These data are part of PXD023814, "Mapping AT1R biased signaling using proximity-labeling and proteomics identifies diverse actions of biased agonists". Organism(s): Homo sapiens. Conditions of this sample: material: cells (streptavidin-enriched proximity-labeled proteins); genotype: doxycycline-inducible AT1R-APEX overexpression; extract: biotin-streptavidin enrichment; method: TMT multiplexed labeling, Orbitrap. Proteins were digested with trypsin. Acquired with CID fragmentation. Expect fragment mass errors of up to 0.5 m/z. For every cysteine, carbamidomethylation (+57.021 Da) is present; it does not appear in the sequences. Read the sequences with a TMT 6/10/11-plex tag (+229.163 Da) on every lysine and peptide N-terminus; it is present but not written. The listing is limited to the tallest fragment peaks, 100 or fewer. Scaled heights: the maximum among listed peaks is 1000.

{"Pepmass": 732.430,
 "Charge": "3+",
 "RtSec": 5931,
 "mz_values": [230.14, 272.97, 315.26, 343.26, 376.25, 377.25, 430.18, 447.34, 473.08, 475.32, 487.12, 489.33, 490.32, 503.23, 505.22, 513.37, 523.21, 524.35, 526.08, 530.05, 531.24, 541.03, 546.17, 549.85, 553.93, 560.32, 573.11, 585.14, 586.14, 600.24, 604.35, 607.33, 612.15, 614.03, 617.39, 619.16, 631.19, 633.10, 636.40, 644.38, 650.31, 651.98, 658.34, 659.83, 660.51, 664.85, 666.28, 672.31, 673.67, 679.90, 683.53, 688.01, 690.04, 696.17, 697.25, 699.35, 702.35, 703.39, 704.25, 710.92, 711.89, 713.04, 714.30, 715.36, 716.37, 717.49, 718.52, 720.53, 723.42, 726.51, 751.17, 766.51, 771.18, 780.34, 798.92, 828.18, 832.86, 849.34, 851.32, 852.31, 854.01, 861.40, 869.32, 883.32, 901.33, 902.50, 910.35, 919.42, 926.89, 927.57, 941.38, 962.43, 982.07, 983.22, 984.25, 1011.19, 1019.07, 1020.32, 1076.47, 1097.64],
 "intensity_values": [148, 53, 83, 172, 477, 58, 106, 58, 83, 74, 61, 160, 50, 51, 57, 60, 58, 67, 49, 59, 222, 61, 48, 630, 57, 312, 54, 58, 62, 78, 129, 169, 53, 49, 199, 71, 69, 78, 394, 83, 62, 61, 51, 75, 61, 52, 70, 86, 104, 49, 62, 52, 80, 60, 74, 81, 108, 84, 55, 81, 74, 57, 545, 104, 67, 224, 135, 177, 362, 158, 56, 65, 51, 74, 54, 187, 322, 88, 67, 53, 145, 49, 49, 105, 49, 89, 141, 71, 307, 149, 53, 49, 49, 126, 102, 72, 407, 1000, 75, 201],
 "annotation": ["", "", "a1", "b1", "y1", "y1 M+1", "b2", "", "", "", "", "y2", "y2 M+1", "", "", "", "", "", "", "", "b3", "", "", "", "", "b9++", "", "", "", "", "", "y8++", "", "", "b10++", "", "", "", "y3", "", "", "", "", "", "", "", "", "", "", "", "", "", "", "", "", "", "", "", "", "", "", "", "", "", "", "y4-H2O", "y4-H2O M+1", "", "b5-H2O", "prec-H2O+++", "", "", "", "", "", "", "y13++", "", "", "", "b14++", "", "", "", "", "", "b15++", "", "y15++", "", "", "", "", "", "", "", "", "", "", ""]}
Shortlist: {"LSTPIAGLDNINVFLK, carrying a sodium ion in place of a proton (+21.982 Da) at an undetermined site": 0.90}
From protein: LIM domain only protein 7 (LMO7, Q8WWI1) | Taxon: Homo sapiens | Neutral mass: 2194.268 Da